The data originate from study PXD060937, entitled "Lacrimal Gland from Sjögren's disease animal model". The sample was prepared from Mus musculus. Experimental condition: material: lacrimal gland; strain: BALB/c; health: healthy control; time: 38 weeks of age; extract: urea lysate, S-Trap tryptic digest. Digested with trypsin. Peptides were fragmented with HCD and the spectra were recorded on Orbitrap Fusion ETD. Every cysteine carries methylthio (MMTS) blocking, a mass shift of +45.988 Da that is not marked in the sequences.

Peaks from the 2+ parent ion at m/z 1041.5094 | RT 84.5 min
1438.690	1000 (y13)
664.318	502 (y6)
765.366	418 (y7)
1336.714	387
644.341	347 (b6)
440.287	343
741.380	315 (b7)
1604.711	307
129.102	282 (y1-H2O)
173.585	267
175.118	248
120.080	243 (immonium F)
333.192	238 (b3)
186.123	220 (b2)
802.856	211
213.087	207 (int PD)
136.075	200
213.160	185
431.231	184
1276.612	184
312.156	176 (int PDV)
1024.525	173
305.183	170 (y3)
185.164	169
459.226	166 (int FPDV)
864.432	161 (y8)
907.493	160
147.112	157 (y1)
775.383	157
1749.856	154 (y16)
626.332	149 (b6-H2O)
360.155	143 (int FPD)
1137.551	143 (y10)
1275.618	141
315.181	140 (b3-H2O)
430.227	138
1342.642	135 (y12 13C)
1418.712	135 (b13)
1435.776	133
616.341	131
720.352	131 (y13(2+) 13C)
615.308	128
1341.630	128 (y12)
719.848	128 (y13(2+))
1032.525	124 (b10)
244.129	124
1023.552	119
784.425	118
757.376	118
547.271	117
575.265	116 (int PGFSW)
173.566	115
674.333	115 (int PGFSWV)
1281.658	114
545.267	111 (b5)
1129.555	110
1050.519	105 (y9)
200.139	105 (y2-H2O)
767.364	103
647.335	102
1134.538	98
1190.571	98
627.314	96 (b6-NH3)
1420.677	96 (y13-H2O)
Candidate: GKFPDVPGFSWVTPCISAK (99%)
PTMs: only the fixed ones
Formula: C97H144N22O25S2
Monoisotopic mass: 2081.0114 Da
Precursor mass error: -3.5 ppm
Bond coverage: 12 of 18
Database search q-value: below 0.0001
Order not shown by the fragments: G1-K2, P4-D5, G8-F9, P14-I16, S17-A18